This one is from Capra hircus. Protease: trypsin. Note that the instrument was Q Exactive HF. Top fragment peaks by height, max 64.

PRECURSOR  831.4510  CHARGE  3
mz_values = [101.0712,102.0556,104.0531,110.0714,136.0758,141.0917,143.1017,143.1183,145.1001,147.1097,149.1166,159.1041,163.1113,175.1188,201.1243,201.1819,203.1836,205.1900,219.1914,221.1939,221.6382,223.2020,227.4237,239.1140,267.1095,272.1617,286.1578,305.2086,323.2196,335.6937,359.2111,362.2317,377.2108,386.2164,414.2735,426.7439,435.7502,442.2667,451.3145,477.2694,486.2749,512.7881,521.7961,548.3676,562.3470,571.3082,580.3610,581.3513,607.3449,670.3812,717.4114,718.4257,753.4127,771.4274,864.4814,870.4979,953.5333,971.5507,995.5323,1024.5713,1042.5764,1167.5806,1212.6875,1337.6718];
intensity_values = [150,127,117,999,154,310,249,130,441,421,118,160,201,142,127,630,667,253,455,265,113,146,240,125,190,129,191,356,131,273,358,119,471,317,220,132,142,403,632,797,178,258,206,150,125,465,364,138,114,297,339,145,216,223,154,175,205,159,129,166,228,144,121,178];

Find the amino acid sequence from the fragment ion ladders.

Precursor at m/z 831.4510 and 3+, hence neutral mass 2491.331 Da.

y series, C-terminal residue first, counted from water plus a proton (19.018):
y1 451.3145: +432.2967 = K(+304.21)
y2 580.3610: +129.0465 = E
y3 717.4114: +137.0504 = H
y4 864.4814: +147.0700 = F
y5 995.5323: +131.0509 = M
y7 1167.5806: +172.0483 = a gap, perhaps D + G
y9 1337.6718: +170.0912 = a gap, perhaps A + V, or G + L/I
Taking the last y ion from MH+ leaves 1154.67 = an unresolved gap

Stepping through the b ions from the N-terminus, beginning from a proton (1.007):
b1 442.2667: +441.2594 = H with the terminal +304.21
b2 571.3082: +129.0415 = E
b3 670.3812: +99.0730 = V
b4 771.4274: +101.0462 = T
b5 870.4979: +99.0705 = V
b6 971.5507: +101.0528 = T
b7 1042.5764: +71.0257 = A
b9 1212.6875: +170.1111 = a gap, perhaps A + V, or G + L/I

Across the two ladders, b 1042.5764 to the complement of y 1337.6718: 113.10 = L/I
Across the two ladders, b 1212.6875 to the complement of y 1337.6718: 57.01 = G
Across the two ladders, b 1212.6875 to the complement of y 1167.5806: 113.08 = L/I

These singly charged ions give only part of the sequence: [iTRAQ8plex]-HEVTVTALGL(172.0483 Da)MFHEK[iTRAQ8plex]. Each L may be isoleucine.

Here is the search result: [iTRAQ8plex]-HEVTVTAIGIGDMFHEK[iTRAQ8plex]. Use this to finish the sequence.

172.0483 Da is GD, whose residues add up to 172.048.
Its calculated mass is 2491.335 Da, and the precursor gives 2491.331.

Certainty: 99%
Interpreted peaks:
y1	451.3145
y2	580.3610
y3	717.4114
y3++	359.2111
y4	864.4814
y5	995.5323
y7	1167.5806
y9	1337.6718
b1	442.2667
b1++	221.6382
b2	571.3082
b2++	286.1578
b3	670.3812
b3++	335.6937
b4	771.4274
b4++	386.2164
b5	870.4979
b5++	435.7502
b6	971.5507
b6++	486.2749
b7	1042.5764
b7++	521.7961
b9	1212.6875
y2-H2O	562.3470
b4-H2O	753.4127
b4-H2O++	377.2108
b5-H2O++	426.7439
b6-H2O	953.5333
b6-H2O++	477.2694
b7-H2O	1024.5713
b7-H2O++	512.7881
a1	414.2735
internal VT	201.1243
internal HE-CO	239.1140
internal HE	267.1095
internal VTA	272.1617
imm(E)	102.0556
imm(M)	104.0531
imm(H)	110.0714
intact tag	305.2086